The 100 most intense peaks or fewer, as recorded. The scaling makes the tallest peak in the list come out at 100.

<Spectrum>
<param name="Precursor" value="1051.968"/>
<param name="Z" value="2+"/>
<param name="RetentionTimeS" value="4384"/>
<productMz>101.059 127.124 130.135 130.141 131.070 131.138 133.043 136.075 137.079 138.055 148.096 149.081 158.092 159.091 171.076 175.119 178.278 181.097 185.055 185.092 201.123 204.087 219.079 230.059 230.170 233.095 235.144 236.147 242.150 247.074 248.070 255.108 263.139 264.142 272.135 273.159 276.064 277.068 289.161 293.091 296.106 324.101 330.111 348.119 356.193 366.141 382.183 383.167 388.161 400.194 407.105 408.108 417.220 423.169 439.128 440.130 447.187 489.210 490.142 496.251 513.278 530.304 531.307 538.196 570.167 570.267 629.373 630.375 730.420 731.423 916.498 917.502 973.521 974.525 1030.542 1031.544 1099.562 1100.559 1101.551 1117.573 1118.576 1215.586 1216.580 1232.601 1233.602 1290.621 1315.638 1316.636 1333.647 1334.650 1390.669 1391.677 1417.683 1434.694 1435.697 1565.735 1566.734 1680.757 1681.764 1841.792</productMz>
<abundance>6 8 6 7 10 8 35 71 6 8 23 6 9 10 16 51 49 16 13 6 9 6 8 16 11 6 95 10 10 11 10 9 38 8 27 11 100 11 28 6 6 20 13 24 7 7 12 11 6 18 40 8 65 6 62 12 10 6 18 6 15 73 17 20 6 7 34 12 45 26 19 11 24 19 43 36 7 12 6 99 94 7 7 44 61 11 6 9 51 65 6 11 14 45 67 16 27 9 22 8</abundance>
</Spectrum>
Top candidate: VYC[Carbamidomethyl]DMTTDSGGWTVIQNR
Estimated confidence: 0.99
Elemental formula: C88H135N25O31S2; Calculated mass: 2101.9197 Da; Share of listed intensity explained: 83%
Labelled peaks:
127.124 → reporter ion
130.135 → reporter ion
130.141 → reporter ion
131.138 → reporter ion
133.043 → imm(C(cam))
136.075 → imm(Y)
137.079 → imm(Y) M+1
158.092 → y1-17
159.091 → imm(W)
175.119 → y1
201.123 → internal-TV
219.079 → internal-DM-28
233.095 → internal-MT
235.144 → a2
236.147 → a2 M+1
242.150 → internal-IQ
247.074 → internal-DM
248.070 → internal-C[Carbamidomethyl]D-28
263.139 → b2
264.142 → b2 M+1
272.135 → y2-17
276.064 → internal-C[Carbamidomethyl]D
277.068 → internal-C[Carbamidomethyl]D M+1
289.161 → y2
296.106 → internal-YC[Carbamidomethyl]-28
324.101 → internal-YC[Carbamidomethyl]
330.111 → internal-DMT-18
348.119 → internal-DMT
356.193 → internal-IQN
388.161 → internal-SGGW
400.194 → y3-17
407.105 → internal-C[Carbamidomethyl]DM
408.108 → internal-C[Carbamidomethyl]DM M+1
417.220 → y3
423.169 → b3
439.128 → internal-YC[Carbamidomethyl]D
440.130 → internal-YC[Carbamidomethyl]D M+1
513.278 → y4-17
530.304 → y4
531.307 → y4 M+1
538.196 → b4
570.167 → internal-YC[Carbamidomethyl]DM
629.373 → y5
630.375 → y5 M+1
730.420 → y6
731.423 → y6 M+1
916.498 → y7
917.502 → y7 M+1
973.521 → y8
974.525 → y8 M+1
1030.542 → y9
1031.544 → y9 M+1
1099.562 → y10-18
1117.573 → y10
1118.576 → y10 M+1
1232.601 → y11
1233.602 → y11 M+1
1315.638 → y12-18
1316.636 → y12-18 M+1
1333.647 → y12
1334.650 → y12 M+1
1434.694 → y13
1435.697 → y13 M+1
1565.735 → y14
1566.734 → y14 M+1
1680.757 → y15

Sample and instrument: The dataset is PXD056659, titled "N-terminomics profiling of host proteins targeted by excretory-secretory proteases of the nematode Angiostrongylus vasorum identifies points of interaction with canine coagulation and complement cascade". The study's record names Canis lupus familiaris and Angiostrongylus vasorum. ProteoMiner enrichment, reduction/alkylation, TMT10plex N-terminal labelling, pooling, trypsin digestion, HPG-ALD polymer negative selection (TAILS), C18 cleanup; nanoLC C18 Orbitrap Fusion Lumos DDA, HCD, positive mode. The sample: material: serum; health: healthy; tmt channels: Angiostrongylus vasorum ESP-treated and PBS control, 5 dogs each; extract: post-polymer N-terminal peptides (TAILS). The digesting enzyme was trypsin. Recorded with HCD fragmentation (instrument: Orbitrap Fusion Lumos).